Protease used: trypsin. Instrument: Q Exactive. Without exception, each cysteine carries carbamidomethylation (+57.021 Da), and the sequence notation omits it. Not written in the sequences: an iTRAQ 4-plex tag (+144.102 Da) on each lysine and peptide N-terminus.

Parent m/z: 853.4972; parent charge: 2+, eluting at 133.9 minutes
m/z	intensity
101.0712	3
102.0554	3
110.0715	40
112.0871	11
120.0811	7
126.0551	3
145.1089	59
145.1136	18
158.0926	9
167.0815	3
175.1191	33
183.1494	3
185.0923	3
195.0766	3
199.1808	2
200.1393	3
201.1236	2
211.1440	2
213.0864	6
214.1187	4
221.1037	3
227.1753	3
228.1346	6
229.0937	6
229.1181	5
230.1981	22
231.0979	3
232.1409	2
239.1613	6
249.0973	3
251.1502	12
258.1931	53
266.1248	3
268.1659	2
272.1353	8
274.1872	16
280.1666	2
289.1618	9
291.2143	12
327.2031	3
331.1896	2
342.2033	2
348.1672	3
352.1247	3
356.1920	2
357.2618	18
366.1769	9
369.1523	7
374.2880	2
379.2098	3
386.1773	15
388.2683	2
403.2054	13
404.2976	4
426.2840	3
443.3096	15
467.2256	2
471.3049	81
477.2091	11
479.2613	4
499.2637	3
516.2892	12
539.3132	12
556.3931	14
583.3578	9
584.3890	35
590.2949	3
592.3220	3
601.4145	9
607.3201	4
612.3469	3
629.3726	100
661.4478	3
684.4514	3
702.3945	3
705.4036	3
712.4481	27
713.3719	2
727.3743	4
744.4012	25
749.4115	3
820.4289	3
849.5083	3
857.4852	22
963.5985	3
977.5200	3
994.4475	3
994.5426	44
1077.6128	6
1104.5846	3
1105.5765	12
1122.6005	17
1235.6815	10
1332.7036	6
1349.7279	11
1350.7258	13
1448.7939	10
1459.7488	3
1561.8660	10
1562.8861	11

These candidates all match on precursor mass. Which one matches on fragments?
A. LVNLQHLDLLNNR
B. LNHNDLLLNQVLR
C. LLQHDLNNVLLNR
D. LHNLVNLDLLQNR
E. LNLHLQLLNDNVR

LVNLQHLDLLNNR, listed as A.

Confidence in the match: high, 99%
Explained peaks:
101.0712 → imm(Q)
110.0715 → imm(H)
112.0871 → imm(R-NH3)
145.1089 → cleaved tag
158.0926 → y1-NH3
175.1191 → y1
199.1808 → int. LL-CO
200.1393 → int. NL-CO
201.1236 → int. LD-CO
214.1187 → int. VN
227.1753 → int. LL
228.1346 → int. NL
229.0937 → int. NN
229.1181 → int. LD
230.1981 → a1
251.1502 → int. HL
258.1931 → b1
266.1248 → int. QH
272.1353 → y2-NH3
289.1618 → y2
327.2031 → int. VNL
342.2033 → int. LDL
356.1920 → int. NLQ
357.2618 → b2
366.1769 → int. HLD
379.2098 → int. LQH
386.1773 → y3-NH3
403.2054 → y3
443.3096 → a3
471.3049 → b3
479.2613 → int. HLDL
499.2637 → y4-NH3
516.2892 → y4
539.3132 → b8++
556.3931 → a4
584.3890 → b4
612.3469 → y5-NH3
629.3726 → y5
684.4514 → a5
712.4481 → b5
727.3743 → y6-NH3
744.4012 → y6
849.5083 → b6
857.4852 → y7
977.5200 → y8-NH3
994.5426 → y8
1077.6128 → b8
1104.5846 → y9-H2O
1105.5765 → y9-NH3
1122.6005 → y9
1235.6815 → y10
1332.7036 → y11-NH3
1349.7279 → y11
1350.7258 → y11 iso1
1448.7939 → y12